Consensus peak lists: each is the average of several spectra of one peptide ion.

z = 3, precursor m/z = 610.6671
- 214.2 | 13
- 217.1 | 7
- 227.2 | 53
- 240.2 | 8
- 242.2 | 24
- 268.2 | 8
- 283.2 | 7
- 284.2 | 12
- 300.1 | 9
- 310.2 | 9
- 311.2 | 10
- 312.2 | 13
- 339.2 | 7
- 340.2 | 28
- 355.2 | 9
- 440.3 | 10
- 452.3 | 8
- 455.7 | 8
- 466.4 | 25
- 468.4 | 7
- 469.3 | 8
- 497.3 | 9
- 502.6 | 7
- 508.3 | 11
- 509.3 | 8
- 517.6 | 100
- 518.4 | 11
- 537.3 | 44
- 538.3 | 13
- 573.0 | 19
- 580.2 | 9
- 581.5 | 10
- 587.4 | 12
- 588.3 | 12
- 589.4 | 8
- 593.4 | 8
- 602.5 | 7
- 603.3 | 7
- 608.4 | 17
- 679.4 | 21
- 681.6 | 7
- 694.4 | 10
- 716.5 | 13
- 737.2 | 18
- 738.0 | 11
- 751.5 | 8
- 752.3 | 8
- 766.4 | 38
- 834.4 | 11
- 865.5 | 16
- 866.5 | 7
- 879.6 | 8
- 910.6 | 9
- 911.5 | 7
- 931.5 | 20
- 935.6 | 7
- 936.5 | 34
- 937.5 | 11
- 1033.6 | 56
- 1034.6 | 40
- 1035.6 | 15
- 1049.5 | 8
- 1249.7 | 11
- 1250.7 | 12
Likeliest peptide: (+42.01)-ALLQISEPGLSAAPHQR
Reliability: 99%
Chemical formula: C80H132N24O25
Share of listed intensity explained: 54%
Bond coverage: 12 of 16
Labelled peaks: 517.6 [y10++], 1033.6 [y10+], 227.2 [b2+], 537.3 [y4+], 1034.6 [y10+ 13C], 766.4 [y7+], 936.5 [y9+], 340.2 [b3+], 679.4 [y6+], 573.0 [y11-H2O++ or y16+++], 608.4 [y5+], 538.3 [y4+ 13C], 312.2 [a3+], 508.3 [y10-H2O++], 1249.7 [y12+], 937.5 [y9+ 13C], 581.5 [b5+], 440.3 [y3+], 879.6 [y8+], 468.4 [b4+]

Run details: The sample was prepared from Escherichia coli. Fragmentation mode: HCD. Low-resolution MS/MS; allow 0.5 m/z on fragment masses.